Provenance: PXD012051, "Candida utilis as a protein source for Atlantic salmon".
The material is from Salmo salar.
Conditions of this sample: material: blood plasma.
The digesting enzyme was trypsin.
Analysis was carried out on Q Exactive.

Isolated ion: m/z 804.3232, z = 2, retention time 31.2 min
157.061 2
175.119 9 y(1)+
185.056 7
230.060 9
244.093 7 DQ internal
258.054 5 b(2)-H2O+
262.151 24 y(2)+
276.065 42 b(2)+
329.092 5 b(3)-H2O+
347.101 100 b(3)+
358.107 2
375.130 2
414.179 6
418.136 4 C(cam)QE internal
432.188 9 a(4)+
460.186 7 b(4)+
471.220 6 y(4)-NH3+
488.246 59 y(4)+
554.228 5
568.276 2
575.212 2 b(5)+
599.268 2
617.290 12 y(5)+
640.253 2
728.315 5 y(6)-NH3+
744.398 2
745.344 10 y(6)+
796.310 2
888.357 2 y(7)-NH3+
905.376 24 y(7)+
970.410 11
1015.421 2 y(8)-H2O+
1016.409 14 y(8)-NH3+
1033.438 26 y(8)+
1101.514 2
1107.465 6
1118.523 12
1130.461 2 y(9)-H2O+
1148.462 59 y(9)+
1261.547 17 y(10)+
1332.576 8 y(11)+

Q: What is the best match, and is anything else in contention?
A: C(cam)DAIDQC(cam)QEPESR
Chance of being right: 99%
Other contenders: none in contention

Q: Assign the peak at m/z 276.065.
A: The ion at m/z 276.065 is b(2)+, corresponding to the first 2 residues (CD), charge 1+.

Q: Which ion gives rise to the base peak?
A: mz=347.101; ion=b(3)+; description=the first 3 residues (CDA), charge 1+